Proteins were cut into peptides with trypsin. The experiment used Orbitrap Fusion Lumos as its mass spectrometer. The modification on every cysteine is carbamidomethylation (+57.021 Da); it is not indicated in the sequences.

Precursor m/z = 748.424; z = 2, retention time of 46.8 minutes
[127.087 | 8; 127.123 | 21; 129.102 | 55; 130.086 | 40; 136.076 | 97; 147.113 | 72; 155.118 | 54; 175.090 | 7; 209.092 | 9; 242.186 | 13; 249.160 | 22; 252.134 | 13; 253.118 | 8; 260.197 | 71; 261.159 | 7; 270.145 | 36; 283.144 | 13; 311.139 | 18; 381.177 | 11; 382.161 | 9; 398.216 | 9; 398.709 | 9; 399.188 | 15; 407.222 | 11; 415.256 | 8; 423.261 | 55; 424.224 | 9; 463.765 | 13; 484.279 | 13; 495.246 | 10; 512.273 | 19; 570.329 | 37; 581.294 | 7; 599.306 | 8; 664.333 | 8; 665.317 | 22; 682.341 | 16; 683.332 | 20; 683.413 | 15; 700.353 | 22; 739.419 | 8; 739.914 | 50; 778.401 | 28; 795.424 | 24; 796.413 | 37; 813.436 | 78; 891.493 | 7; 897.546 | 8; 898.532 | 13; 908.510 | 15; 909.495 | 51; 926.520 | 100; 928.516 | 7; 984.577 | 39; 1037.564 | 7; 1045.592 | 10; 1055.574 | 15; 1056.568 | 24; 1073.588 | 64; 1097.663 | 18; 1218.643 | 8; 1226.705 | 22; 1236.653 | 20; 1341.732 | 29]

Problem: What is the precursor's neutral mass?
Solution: It is 1494.833 Da, since (m/z − 1.00728) × 2 gives that value.

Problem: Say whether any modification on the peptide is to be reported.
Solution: Modified: yes (an acetaldehyde adduct on the N-terminus).

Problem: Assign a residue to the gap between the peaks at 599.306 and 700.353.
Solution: Subtraction gives 101.047, which matches the residue mass of threonine (T) (101.048).

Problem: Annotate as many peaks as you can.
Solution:
y(1)	147.11
y(2)	260.20
y(3)	423.26
y(4)	570.33
y(5)	683.41
y(7)	897.55
y(8)	984.58
y(9)	1097.66
y(10)	1226.71
y(11)	1341.73
b(1)	155.12
b(2)	270.15
b(3)	399.19
b(4)	512.27
b(5)	599.31
b(6)	700.35
b(7)	813.44
b(7)++	407.22
b(8)	926.52
b(8)++	463.77
b(9)	1073.59
b(10)	1236.65
y(1)-H2O	129.10
y(1)-NH3	130.09
y(2)-H2O	242.19
y(8)-NH3++	484.28
b(2)-H2O	252.13
b(2)-NH3	253.12
b(3)-H2O	381.18
b(3)-NH3	382.16
b(4)-NH3	495.25
b(5)-H2O	581.29
b(6)-H2O	682.34
b(6)-NH3	683.33
b(7)-H2O	795.42
b(7)-NH3	796.41
b(7)-H2O++	398.22
b(7)-NH3++	398.71
b(8)-H2O	908.51
b(8)-NH3	909.50
b(9)-H2O	1055.57
b(9)-NH3	1056.57
b(10)-H2O	1218.64
a(1)	127.12
a(9)	1045.59
prec-H2O++	739.42
prec-NH3++	739.91
int(LF)	261.16
int(FY-CO)	283.14
int(FY)	311.14
int(LSTL)	415.26
int(LFY)	424.22
immonium Y	136.08

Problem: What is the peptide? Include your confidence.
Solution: (+26)-KDELSTLLFYIK, probable, 90%

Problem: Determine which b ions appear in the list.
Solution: b1, b2, b3, b4, b5, b6, b7, b8, b9 and b10.